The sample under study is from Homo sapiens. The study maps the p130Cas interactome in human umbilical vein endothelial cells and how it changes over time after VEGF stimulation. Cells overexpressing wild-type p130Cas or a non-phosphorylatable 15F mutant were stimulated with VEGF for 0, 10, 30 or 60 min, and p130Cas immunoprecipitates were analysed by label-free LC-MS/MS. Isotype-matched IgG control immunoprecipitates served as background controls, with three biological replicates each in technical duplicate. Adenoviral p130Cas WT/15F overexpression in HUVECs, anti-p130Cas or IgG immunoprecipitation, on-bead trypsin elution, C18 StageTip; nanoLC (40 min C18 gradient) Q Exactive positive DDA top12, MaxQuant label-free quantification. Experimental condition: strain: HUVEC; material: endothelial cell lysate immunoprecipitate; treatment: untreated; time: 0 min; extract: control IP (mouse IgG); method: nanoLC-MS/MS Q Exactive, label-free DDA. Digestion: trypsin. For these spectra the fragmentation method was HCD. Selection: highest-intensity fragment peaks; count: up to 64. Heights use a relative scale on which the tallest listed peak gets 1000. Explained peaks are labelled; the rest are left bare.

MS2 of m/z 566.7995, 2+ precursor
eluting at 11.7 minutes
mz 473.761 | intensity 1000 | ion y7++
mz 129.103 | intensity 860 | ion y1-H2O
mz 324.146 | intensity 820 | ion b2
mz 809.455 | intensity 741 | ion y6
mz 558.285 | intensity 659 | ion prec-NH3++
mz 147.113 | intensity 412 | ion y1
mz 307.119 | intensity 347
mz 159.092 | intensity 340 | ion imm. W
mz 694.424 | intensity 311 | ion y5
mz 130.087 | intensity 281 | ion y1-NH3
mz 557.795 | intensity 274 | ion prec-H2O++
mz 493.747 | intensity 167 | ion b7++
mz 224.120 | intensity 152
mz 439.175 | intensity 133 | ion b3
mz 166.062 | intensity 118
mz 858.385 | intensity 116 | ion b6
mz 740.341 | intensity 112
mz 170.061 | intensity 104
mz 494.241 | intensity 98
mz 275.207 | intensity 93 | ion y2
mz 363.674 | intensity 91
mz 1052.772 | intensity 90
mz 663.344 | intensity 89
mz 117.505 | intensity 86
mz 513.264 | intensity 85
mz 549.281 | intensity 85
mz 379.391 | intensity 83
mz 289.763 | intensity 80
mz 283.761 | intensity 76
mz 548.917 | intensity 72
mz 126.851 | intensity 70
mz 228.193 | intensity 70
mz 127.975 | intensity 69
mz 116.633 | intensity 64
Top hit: WHDKQYKK
Estimated probability: 99%
Elemental formula: C53H77N15O13
Calculated mass: 1131.5825 Da
Protein match: Small ribosomal subunit protein uS12 (RPS23, P62266)
Protein positions: 22-29
Taxon: Homo sapiens
Observed mass: 1131.584 Da
Order not fixed by the main ion series: K4-Y6